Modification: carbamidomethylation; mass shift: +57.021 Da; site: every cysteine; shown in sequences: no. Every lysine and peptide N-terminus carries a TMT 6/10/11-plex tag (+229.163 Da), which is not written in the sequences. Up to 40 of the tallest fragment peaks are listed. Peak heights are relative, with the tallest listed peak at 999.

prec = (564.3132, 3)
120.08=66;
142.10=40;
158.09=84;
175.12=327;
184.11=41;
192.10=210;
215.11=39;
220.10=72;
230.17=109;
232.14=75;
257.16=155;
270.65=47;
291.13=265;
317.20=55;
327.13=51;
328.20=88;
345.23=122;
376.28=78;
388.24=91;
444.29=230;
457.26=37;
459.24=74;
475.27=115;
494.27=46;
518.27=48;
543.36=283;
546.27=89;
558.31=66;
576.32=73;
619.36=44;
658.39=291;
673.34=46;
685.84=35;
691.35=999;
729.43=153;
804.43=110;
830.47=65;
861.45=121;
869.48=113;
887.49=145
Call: SASTDLGTADVVLGR
How sure: 99%
Modifications: only the fixed ones | Elemental formula: C68[13C]4H124N19[15N]O26 | Calculated mass: 1689.9100 Da | Error: +4.6 ppm | Bond coverage: 14 of 14 | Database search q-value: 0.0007 | Taxon: Rattus norvegicus | Precursor neutral mass: 1689.918 Da
Annotated peaks: 175.12 is y1+; 232.14 is y2+; 345.23 is y3+; 444.29 is y4+; 543.36 is y5+; 658.39 is y6+; 729.43 is y7+; 830.47 is y8+; 887.49 is y9+; 558.31 is y11++; 317.20 is b1+; 388.24 is b2+; 475.27 is b3+; 576.32 is b4+; 691.35 is b5+; 804.43 is b6+; 861.45 is b7+; 158.09 is y1-NH3+; 215.11 is y2-NH3+; 328.20 is y3-NH3+; 869.48 is y9-H2O+; 457.26 is b3-H2O+; 673.34 is b5-H2O+; 230.17 is intact tag

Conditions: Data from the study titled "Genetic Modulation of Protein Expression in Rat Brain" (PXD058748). Derived from Rattus norvegicus. Protease for the digest: trypsin. Recorded with HCD fragmentation (instrument: Orbitrap Fusion).